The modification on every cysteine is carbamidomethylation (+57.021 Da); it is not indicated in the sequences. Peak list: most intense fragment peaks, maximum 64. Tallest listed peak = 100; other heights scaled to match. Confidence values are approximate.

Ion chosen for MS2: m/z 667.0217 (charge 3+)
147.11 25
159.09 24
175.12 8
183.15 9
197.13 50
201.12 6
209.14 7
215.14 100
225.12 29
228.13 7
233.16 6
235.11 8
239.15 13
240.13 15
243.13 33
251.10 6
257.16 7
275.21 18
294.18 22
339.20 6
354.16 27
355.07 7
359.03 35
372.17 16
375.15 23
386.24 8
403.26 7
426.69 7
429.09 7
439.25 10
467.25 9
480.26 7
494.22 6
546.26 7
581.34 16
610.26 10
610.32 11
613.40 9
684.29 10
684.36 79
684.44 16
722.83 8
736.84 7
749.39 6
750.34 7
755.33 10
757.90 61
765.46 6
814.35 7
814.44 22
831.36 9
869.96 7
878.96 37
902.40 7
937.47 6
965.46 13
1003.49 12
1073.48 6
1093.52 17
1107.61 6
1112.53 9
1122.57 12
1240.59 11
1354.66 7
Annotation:
| m/z | ion |
|---|---|
| 147.11 | y1 +K |
| 275.21 | y2 +K |
| 403.26 | y3 +Q |
| 613.40 | y5 +PI |
| 684.44 | y6 +A |
| 684.36 | y12++ |
| 757.90 | y13++ +F |
| 814.44 | y14++ +I |
| 878.96 | y15++ +E |
| 243.13 | b2 +EI |
| 372.17 | b3 +E |
| 386.24 | y3-NH3 |
| 749.39 | y13-NH3++ |
| 869.96 | y15-H2O++ |
| 225.12 | b2-H2O |
| 354.16 | b3-H2O |
| 467.25 | b4-H2O |
| 215.14 | a2 |
| 257.16 | internal QK |
| 339.20 | internal PIQ |
| 684.29 | internal PAERDD |
Match: EIEIFPAERDDAPIQKK (prob. 99%)
Mods: none
Error: +0.5 ppm
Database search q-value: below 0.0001
Protein match: Inositol-1-monophosphatase (LOC115570187, A0A671WEN1)
Location: 301-317
Organism: Sparus aurata
Neutral mass: 1998.043 Da

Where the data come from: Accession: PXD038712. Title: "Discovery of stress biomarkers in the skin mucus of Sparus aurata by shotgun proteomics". The sample under study is from Sparus aurata. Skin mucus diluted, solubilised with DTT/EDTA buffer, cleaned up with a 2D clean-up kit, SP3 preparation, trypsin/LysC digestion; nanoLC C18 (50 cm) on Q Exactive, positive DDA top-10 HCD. Sample details: material: skin mucus; treatment: hypoxia. Enzyme: trypsin. Tandem mass spectra were obtained on Q Exactive.